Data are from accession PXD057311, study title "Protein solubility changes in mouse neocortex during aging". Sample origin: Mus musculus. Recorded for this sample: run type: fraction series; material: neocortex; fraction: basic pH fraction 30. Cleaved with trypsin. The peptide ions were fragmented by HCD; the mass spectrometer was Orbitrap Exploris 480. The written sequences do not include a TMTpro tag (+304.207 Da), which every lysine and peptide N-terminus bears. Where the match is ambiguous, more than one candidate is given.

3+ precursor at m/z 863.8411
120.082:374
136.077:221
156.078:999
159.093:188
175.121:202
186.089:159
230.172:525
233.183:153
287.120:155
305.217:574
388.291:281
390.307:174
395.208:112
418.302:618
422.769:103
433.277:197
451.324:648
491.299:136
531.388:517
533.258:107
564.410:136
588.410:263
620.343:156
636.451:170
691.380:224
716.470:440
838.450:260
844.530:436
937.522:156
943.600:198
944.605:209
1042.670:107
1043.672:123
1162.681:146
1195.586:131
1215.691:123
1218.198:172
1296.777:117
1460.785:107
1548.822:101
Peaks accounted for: 451.324 y1 +K, 491.299 b1 +W, 620.343 b2 +E, 691.380 b3 +A, 838.450 b4 +F, 937.522 b5 +V, 120.082 imm(F), 159.093 imm(W), 305.217 whole tag
Best candidate: WEAFVSGPLAETNKK
Match confidence: fairly confident, 90%
Alternatives: none found
PTMs: only the fixed ones | Error: +8.9 ppm | Explained intensity: 27% | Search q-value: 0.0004 | Protein match: Serine/threonine-protein phosphatase 6 regulatory subunit 1 (Ppp6r1, Q7TSI3) | Taxon: Mus musculus | Neutral mass: 2588.501 Da | Order not fixed by the main ion series: S6-K14